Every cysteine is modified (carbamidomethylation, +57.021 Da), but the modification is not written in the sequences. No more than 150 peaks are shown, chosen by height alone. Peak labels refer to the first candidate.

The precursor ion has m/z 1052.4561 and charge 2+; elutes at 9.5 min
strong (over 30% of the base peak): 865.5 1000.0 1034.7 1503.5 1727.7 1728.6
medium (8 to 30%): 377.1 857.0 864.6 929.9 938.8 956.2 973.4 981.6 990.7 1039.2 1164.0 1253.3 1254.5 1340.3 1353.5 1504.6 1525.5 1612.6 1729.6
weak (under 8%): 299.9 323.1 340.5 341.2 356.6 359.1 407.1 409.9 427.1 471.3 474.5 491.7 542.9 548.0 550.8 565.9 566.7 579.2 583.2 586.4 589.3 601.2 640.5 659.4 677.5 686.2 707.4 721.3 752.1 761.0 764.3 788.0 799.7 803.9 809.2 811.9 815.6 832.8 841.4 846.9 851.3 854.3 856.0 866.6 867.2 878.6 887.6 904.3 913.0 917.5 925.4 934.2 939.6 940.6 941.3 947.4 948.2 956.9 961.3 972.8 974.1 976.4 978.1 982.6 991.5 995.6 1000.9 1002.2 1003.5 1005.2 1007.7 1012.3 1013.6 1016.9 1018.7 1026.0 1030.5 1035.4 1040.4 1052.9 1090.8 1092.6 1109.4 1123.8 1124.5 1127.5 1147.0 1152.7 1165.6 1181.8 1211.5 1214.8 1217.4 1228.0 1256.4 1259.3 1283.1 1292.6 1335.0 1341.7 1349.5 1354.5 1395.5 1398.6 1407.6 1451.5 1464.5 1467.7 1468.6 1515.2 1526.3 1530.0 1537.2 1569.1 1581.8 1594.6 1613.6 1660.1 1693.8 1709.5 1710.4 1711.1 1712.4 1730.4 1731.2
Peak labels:
y4 377.1
y6 579.2
y8 764.3
y9 851.3
y13 1292.6
y15 1503.5
y17++ 865.5
y18++ 929.9
y19++ 973.4
b6 601.2
b11 1124.5
b12 1253.3
b13 1340.3
b15 1525.5
b16 1612.6
b17 1727.7
b19++ 956.2
b6-H2O 583.2
b16-H2O 1594.6
b17-H2O 1709.5
b20++ or y20-H2O++ 1000.0
y15 13C 1504.6
b15 13C 1526.3
b16 13C 1613.6
b17 13C 1728.6
Putative IDs:
* SASEPEPNKPSESGQSDPSSS, almost certain, 99%
Modified residues: none | Monoisotopic mass: 2102.8876 Da | Mass error: +4.8 ppm | Share of listed intensity explained: 51% | Protein: DNA repair protein RecO (recO, A0A2T5IKA9) | Location: 259-279 | Species: Trichococcus patagoniensis | Precursor neutral mass: 2102.898 Da | Order taken from the database: S1-A2, P5-E6, P7-N8, K9-S11, G14-Q15, P18-S19

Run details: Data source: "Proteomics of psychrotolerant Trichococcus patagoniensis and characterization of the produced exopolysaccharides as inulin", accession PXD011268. Sample species: Trichococcus patagoniensis. Experimental condition: strain: DSM 18806T; material: cells; treatment: growth at 30 °C; extract: French press lysate, in-gel tryptic digest; fraction: gel slice c. For digestion, trypsin was used. The spectra come from LTQ Orbitrap, and fragmentation was by CID. Fragment m/z values are accurate only to about 0.5.